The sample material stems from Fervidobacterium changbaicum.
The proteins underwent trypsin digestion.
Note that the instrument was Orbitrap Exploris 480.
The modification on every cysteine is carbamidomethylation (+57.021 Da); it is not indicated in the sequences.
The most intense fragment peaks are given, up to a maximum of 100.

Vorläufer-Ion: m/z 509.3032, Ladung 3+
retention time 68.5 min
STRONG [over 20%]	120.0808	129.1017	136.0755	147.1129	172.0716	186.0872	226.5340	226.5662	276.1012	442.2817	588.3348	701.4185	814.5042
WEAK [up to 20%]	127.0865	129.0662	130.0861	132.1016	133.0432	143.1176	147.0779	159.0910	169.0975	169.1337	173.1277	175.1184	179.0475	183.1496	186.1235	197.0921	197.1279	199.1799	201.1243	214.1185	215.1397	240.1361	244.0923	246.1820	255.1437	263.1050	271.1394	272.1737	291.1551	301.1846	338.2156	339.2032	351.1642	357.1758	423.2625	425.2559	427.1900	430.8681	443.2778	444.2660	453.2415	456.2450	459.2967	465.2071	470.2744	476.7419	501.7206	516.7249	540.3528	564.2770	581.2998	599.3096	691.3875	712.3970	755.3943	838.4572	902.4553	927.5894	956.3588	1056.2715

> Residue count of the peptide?
13 residues in total.

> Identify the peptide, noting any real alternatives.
{"EKNVQILLENVVK": "99%"}

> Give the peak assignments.
147.1129 = y1, 246.1820 = y2, 173.1277 = y3^2, 459.2967 = y4, 588.3348 = y5, 701.4185 = y6, 814.5042 = y7, 927.5894 = y8, 599.3096 = b5, 712.3970 = b6, 129.1017 = y1-H2O, 130.0861 = y1-NH3, 240.1361 = b2-H2O, 453.2415 = b4-H2O, 581.2998 = b5-H2O, 291.1551 = b5-H2O^2, 357.1758 = internal LEN, 456.2450 = internal LENV, 470.2744 = internal KNVQ

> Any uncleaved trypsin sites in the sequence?
1 skipped, after K2.

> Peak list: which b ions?
b5 and b6.

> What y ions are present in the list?
y1, y2, y3, y4, y5, y6, y7 and y8.

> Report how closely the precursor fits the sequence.
m/z calculated: 509.3031. Resulting error: +0.1 ppm.